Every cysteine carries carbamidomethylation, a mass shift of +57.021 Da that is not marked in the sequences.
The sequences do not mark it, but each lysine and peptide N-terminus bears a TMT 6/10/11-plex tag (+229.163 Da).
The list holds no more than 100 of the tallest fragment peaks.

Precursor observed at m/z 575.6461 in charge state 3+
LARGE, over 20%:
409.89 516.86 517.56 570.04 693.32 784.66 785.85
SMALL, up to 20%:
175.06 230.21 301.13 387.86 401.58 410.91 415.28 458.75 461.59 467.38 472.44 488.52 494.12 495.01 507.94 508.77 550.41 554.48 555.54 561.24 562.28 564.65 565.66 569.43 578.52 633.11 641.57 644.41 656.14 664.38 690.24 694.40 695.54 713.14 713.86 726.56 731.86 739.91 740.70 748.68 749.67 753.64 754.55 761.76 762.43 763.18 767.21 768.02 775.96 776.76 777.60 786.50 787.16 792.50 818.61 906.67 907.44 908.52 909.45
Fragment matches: 175.06 [y(1)]; 409.89 [y(5)^2]; 467.38 [y(6)^2]; 507.94 [y(7)-H2O^2]; 516.86 [y(7)^2]; 570.04 [precursor-H2O^3]; 633.11 [b(8)^2]; 693.32 [b(5)]; 694.40 [b(5) 13C]; 713.14 [y(11)^2]; 740.70 [b(10)^2]; 775.96 [b(11)^2]; 907.44 [b(7)]; 908.52 [b(7) 13C]
Top candidate: AGGYDVDKNTAR
How sure: firm
Formula: C68[13C]8H123N19[15N]2O24
Calculated monoisotopic mass: 1723.9259 Da
Precursor mass error: -5.5 ppm
Share of listed intensity explained: 60%
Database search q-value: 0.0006
Measured neutral mass: 1723.916 Da
Stretches of unproven order: G2-D5, N9-T10

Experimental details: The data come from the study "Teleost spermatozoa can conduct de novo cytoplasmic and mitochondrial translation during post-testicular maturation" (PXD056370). Derived from Sparus aurata. Proteolytic enzyme: trypsin. Tandem mass spectra were obtained by CID. The fragment scans are low resolution (about ±0.5 m/z).